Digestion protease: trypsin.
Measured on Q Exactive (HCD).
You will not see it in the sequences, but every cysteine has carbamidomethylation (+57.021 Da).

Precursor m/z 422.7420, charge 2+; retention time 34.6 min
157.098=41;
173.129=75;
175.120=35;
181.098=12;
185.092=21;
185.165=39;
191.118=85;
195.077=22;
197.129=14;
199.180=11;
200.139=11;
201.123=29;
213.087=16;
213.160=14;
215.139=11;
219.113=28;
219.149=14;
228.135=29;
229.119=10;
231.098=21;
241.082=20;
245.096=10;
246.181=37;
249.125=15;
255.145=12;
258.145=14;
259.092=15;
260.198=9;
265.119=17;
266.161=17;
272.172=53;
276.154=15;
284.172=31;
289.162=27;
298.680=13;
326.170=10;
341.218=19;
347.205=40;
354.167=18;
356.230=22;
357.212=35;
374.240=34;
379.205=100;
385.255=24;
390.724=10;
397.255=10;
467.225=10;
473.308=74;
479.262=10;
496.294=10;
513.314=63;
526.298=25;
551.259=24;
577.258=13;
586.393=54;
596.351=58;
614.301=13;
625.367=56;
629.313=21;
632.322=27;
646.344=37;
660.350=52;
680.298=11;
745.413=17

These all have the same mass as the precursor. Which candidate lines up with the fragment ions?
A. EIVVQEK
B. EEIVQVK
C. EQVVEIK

B

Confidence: probable
Fragment assignments: 473.308: y4, 586.393: y5, 246.181: y2, 357.212: y3-NH3, 374.240: y3, 356.230: y3-H2O, 231.098: a2, 241.082: b2-H2O, 354.167: b3-H2O, 259.092: b2